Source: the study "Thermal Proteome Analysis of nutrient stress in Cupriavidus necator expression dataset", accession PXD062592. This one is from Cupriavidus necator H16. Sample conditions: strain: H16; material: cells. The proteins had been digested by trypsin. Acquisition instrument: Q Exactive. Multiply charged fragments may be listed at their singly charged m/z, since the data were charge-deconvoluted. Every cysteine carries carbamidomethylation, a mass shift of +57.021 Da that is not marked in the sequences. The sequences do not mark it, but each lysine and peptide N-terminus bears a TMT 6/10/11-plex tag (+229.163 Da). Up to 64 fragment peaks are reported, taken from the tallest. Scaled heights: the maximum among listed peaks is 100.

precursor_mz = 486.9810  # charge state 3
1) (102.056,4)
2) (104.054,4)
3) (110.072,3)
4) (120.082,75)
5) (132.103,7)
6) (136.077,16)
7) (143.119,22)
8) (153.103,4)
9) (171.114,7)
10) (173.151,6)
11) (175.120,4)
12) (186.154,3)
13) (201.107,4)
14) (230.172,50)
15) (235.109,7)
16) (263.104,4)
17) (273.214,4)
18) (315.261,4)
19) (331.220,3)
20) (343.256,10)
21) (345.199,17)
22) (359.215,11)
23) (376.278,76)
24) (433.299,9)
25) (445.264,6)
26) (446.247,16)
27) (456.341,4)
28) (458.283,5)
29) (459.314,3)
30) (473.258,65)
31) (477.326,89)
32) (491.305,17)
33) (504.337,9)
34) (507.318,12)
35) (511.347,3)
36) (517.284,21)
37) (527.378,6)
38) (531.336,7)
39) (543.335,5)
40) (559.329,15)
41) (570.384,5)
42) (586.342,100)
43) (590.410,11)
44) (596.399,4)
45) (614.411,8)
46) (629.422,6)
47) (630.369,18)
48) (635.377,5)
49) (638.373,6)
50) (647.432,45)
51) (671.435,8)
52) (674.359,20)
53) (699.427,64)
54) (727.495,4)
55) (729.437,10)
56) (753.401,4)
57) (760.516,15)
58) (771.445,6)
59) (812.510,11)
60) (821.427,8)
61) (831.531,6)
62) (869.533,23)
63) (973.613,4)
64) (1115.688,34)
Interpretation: ENLLLGITK [0.99]
Chemical formula: C61[13C]8H121N13[15N]2O18
Error: -0.8 ppm
Share of listed intensity explained: 58%
Bonds covered: 8 of 8
Neutral mass: 1457.921 Da
Peak identities: 102.056: Imm-E; 143.119: internal LG-CO; 171.114: internal LG; 230.172: tag ion; 331.220: a1; 359.215: b1; 376.278: y1; 445.264: a2; 459.314: y2-H2O; 473.258: b2; 477.326: y2; 586.342: b3; 590.410: y3; 629.422: y4-H2O; 647.432: y4; 671.435: a4; 699.427: b4; 760.516: y5; 812.510: b5; 869.533: b6